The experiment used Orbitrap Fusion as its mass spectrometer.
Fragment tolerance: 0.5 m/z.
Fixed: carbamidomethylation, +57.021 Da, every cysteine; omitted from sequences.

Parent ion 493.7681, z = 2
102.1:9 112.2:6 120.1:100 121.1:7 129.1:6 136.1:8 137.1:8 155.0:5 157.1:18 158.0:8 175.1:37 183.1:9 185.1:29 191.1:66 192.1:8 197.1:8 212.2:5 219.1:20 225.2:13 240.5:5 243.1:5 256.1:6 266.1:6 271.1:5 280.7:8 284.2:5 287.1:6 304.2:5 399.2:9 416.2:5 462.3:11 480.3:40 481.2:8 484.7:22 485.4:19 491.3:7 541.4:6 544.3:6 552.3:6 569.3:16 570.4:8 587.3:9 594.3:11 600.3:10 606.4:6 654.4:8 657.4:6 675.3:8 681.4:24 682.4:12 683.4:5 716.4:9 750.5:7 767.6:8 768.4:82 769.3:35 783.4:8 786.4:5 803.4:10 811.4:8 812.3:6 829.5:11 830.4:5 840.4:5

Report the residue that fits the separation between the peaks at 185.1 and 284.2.
The step is 99.1; valine (V) has residue mass 99.1 and matches it.

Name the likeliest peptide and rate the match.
{"AFSSNPVVR(+10)": "99%"}

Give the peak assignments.
120.1 F immonium | 185.1 y1 | 191.1 a2 | 219.1 b2 | 266.1 y2-H2O | 284.2 y2 | 462.3 y4-H2O | 480.3 y4 | 481.2 y4 isotope | 484.7 parent-H2O^2+ | 587.3 b6-NH3 | 594.3 y5 | 675.3 a7 | 681.4 y6 | 682.4 y6 isotope | 750.5 y7-H2O | 768.4 y7 | 769.3 y7 isotope